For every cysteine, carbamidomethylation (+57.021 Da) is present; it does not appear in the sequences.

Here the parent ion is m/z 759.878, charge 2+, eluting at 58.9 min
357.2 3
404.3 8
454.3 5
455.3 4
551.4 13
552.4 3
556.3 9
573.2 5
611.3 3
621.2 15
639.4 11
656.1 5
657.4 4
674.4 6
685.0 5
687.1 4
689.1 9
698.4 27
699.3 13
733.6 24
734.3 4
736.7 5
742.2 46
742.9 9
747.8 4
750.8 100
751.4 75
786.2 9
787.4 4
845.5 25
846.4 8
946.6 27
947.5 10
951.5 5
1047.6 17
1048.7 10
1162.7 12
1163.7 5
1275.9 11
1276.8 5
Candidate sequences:
  QDLDTTFFFGSLK [confident, 99%]
Modified residues: none
Elemental formula: C71H103N15O22
Bonds covered: 8 of 12
From protein: Leucine-binding protein domain-containing protein (ACA1_109120, L8GCL7)
Residues: 566-578
Observed mass: 1517.741 Da
Peptide ends: one end was not made by the enzyme
Order taken from the database: Q1-D2, G10-K13
Matched peaks:
404.3: y4
551.4: y5 +F
698.4: y6 +F
845.5: y7 +F
946.6: y8 +T
1047.6: y9 +T
1162.7: y10 +D
1275.9: y11 +L
357.2: b3 +QDL
573.2: b5 +DT
674.4: b6 +T
454.3: b4-H2O
556.3: b5-NH3
657.4: b6-NH3
951.5: b8-NH3
750.8: p-H2O^2
552.4: y5+i
699.3: y6+i
846.4: y7+i
947.5: y8+i
1048.7: y9+i
1163.7: y10+i
1276.8: y11+i

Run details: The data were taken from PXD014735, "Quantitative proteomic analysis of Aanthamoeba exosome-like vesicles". Species of origin: Acanthamoeba castellanii. Sample details: strain: ATCC 30010; material: extracellular vesicles from culture supernatant; medium: PYG medium (proteose peptone yeast extract glucose); extract: exosome-like vesicle protein, trypsin digest, desalted. Digest: trypsin. Tandem mass spectra were obtained on LTQ Orbitrap by means of CID fragmentation. Expect fragment mass errors of up to 0.5 m/z.